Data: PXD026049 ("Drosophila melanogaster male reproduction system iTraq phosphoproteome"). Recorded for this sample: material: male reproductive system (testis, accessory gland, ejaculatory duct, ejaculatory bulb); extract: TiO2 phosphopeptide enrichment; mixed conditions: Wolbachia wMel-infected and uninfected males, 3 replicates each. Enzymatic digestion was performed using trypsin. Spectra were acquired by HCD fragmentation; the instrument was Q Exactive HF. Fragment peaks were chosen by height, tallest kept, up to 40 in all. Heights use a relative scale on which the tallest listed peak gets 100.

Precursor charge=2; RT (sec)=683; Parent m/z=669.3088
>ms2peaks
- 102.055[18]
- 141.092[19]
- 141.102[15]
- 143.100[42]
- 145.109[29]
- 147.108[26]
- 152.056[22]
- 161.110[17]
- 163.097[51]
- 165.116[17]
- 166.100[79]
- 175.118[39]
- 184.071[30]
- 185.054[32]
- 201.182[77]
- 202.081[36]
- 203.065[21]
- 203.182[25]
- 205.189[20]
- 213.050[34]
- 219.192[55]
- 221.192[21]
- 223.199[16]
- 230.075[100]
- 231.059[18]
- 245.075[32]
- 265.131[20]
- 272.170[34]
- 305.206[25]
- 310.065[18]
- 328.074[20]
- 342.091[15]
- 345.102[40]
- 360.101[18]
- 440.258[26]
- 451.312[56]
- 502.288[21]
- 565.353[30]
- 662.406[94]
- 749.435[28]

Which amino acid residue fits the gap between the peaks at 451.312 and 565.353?
Between the peaks lies a gap of 114.041, matching asparagine (N), for which the residue mass is 114.043.

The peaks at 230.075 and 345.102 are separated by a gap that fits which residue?
Measured gap 115.027 versus residue mass 115.027: a match to aspartate (D).

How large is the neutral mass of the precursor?
The m/z less the proton mass (1.00728), all multiplied by 2, is 1336.603 Da.

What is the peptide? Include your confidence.
* NDDEDSPNK(+304.21) (confidence 0.99)

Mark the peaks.
b2 = 230.075; y3 = 662.406; y1 = 451.312; b3 = 345.102; a2 = 202.081; b2-17 = 213.050; y2 = 565.353; y4 = 749.435; intact tag = 305.206; b3-17 = 328.074; internal DDE = 360.101; immonium E = 102.055; internal DDE-18 = 342.091

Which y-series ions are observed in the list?
y1, y2, y3 and y4.

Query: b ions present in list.
b2 and b3.

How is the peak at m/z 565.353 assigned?
The identity of the m/z 565.353 peak is y2: the last 2 residues (NK), charge 1+.

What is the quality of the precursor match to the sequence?
Computed m/z 669.3098, giving -1.4 ppm error.